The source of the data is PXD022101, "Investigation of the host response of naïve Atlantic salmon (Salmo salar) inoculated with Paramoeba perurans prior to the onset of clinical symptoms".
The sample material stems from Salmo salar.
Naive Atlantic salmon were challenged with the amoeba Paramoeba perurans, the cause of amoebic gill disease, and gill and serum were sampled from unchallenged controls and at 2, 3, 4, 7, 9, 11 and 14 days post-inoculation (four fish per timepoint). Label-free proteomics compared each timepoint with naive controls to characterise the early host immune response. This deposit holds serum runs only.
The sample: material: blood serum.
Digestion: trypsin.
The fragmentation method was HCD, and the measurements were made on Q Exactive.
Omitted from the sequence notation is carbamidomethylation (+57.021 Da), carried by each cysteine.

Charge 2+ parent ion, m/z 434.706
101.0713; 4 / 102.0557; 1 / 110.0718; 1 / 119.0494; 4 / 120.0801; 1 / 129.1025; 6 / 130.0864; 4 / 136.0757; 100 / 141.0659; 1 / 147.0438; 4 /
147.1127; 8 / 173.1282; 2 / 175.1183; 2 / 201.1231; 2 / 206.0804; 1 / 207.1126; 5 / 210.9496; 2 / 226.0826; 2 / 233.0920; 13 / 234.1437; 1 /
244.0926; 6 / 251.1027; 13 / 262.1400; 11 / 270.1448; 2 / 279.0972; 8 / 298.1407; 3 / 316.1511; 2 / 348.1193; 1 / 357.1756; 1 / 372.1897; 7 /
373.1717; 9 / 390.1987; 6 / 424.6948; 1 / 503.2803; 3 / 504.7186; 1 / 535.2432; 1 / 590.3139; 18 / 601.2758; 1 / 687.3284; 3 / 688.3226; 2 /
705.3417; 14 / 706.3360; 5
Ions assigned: 136.0757 [imm(Y)] | 590.3139 [y5] | 705.3417 [y6] | 251.1027 [a2] | 262.1400 [y2] | 373.1717 [y3-NH3] | 147.1127 [y1] | 279.0972 [b2] | 372.1897 [y3-H2O] | 129.1025 [y1-H2O] | 244.0926 [internal QD] | 390.1987 [y3] | 130.0864 [y1-NH3] | 101.0713 [imm(Q)] | 503.2803 [y4] | 687.3284 [y6-H2O] | 298.1407 [internal DSL-H2O] | 173.1282 [internal SL-CO] | 201.1231 [internal SL] | 316.1511 [internal DSL] | 357.1756 [internal LQD] | 348.1193 [b3-H2O]
First choice: YDSLQDK (0.99)
Mods: none | Elemental formula: C37H57N9O15 | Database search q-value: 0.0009 | Order taken from the database: none